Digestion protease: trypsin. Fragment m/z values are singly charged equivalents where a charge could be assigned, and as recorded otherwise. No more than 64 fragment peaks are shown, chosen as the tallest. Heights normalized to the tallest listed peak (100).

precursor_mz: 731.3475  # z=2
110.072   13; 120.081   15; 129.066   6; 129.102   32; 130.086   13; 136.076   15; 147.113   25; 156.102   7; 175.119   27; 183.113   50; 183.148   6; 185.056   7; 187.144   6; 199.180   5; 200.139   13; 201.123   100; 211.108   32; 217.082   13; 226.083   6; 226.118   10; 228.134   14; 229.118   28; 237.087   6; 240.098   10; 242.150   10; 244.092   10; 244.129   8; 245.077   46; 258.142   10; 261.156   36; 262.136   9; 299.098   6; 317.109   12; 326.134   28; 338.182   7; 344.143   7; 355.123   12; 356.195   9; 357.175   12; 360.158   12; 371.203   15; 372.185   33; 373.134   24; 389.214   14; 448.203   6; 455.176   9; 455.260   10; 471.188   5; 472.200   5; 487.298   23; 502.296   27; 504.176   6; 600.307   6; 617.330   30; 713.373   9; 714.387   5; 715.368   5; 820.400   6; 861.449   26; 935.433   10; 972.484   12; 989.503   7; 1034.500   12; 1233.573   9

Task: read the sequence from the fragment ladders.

The precursor, m/z 731.3475 with charge state 2+, has neutral mass 1460.680 Da.

Start at 19.018 (water plus a proton) and follow the y series from the C-terminus:
y1 147.113: +128.095 = K
y2 261.156: +114.043 = N
y3 389.214: +128.058 = Q
y4 502.296: +113.082 = L/I
y5 617.330: +115.034 = possibly D
y7 861.449: +244.119 = a gap that could be F + P, or L/I + M
y8 989.503: +128.054 = Q
y10 1233.573: +244.070 = a gap that could be D + E, or M(+15.99) + P
Last y ion to MH+: 228.11 = a gap that could be D + L/I, or E + V

b ions, from the N-terminus, starting at a proton (1.007):
b2 229.118: +228.111 = a gap that could be D + L/I, or E + V, or M + P
b3 344.143: +115.025 = D

b 344.143 plus y 989.503 differs from the neutral mass plus two protons by 129.05 = E

Partial sequence: [228.111]DEQ[244.119][115.034]LQNK. Any L could be I.

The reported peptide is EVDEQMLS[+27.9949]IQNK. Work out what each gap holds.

EV weighs 228.111, for the gap of 228.111.
ML weighs 244.125, for the gap of 244.119.
S[+27.9949] weighs 115.027, for the gap of 115.034.
Its calculated mass is 1460.682 Da, and the precursor gives 1460.680.

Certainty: high
Assignments:
- y_1-H2O, 129.102
- y_1-NH3, 130.086
- y_1, 147.113
- a_2, 201.123
- b_2-H2O, 211.108
- internal-DE-CO, 217.082
- b_2, 229.118
- internal-IQ, 242.150
- y_2-NH3, 244.129
- internal-DE, 245.077
- y_2, 261.156
- b_3-H2O, 326.134
- b_3, 344.143
- internal-DEQ-H2O, 355.123
- internal-S[+27.9949]IQ, 357.175
- internal-MLS[+27.9949], 360.158
- y_3-H2O, 371.203
- y_3-NH3, 372.185
- internal-DEQ, 373.134
- y_3, 389.214
- b_4-H2O, 455.176
- internal-VDEQ, 472.200
- y_4, 502.296
- internal-DEQM, 504.176
- y_5, 617.330
- y_6-NH3, 713.373
- y_7, 861.449
- y_8-NH3, 972.484
- y_8, 989.503
- y_10, 1233.573